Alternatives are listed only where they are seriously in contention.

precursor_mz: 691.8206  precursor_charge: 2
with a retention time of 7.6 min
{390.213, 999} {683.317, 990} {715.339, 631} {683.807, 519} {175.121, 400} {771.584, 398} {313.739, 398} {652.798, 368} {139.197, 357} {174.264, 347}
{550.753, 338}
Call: RENVTDYDSQR
How sure: 0.90
Other possibilities: -
PTMs: none
Molecular formula: C55H87N19O23
Matched intensity: 53%
Bond coverage: 3 of 10
From protein: COX3 mRNA-specific translational activator PET494 (PET494, P07390)
Taxon: Saccharomyces cerevisiae
Neutral mass: 1381.627 Da
Peak labels:
175.121 y1
390.213 y3
683.317 p-NH3 2+
715.339 b6

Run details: Source species: Saccharomyces cerevisiae. Experimental condition: material: mitochondria; genotype: wild type; method: Orbitrap Exploris 480, DDA positive mode. Digestion of the proteins employed trypsin. Spectra were acquired by HCD fragmentation.